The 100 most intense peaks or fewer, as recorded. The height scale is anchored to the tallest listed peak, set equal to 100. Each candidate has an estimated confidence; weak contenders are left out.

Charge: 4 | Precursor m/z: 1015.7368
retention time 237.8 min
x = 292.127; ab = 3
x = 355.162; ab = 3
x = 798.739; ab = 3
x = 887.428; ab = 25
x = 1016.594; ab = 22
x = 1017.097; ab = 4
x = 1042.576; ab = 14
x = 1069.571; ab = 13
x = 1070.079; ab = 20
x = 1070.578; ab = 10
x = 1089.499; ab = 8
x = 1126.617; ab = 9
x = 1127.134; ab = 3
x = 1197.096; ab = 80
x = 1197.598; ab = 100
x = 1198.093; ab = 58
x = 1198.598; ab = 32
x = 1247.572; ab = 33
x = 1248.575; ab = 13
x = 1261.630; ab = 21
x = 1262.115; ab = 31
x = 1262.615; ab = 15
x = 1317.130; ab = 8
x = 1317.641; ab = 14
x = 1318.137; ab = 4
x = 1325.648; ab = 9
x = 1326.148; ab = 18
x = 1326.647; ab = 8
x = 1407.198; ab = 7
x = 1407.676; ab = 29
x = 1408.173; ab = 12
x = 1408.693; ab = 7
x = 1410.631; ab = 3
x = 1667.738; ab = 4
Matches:
1) VREMIEEMASAYQEPEQVIAWYYKNDQQLNEVR 0.60
Labelled peaks: y19++ M+1 = 1197.598; y19++ = 1197.096; y19++ M+2 = 1198.093; b11+ = 1247.572; y19++ M+3 = 1198.598; b7+ = 887.428; y20++ = 1261.630; y21++ M+1 = 1326.148; y21-NH3++ M+1 = 1317.641; b11+ M+1 = 1248.575; y21++ = 1325.648; y21++ M+2 = 1326.647; y21-NH3++ = 1317.130; b9+ = 1089.499; b14+ = 1667.738; y21-NH3++ M+2 = 1318.137; b12+ = 1410.631; int(YQ) = 292.127; int(QEP) = 355.162

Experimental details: Derived from Pseudomonas putida KT2440. Sample conditions: strain: PaW85 (KT2440 isogenic); material: whole cells; genotype: rluA deletion; medium: M9 glucose + casamino acids; time: mid-log phase. Digestion: trypsin. Instrument of acquisition: LTQ Orbitrap XL.